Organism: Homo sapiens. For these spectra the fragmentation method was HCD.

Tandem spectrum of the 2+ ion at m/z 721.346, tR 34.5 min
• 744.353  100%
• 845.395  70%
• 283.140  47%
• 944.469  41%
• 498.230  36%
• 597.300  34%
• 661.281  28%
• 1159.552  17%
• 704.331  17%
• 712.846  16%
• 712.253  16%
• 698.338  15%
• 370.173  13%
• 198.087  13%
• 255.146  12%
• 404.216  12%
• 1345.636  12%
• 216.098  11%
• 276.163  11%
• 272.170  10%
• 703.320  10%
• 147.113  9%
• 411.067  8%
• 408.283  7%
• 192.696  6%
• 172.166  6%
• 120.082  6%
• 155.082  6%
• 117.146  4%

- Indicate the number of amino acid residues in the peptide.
  Length: 13 residues.

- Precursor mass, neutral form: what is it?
  Applying (m/z − 1.00728) × 2 yields 1440.677 Da.

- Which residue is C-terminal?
  That is lysine (K).

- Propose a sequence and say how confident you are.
  1. PGQSQVTPQDQEK: 99%

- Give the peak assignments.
  744.35: y6
845.40: y7
283.14: b3
944.47: y8
498.23: b5
597.30: b6
1159.55: y10
370.17: b4
198.09: QS-18 internal
255.15: a3
404.22: y3
216.10: QS internal
147.11: y1
155.08: b2

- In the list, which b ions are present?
  b2, b3, b4, b5 and b6.

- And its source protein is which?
  Cleavage stimulation factor subunit 2 tau variant (CSTF2T, Q9H0L4), residues 564 to 576.

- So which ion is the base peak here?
  m/z 744.353 is labelled y6, which refers to the last 6 residues (PQDQEK), charge 1+.

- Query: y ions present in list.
  y1, y3, y6, y7, y8 and y10.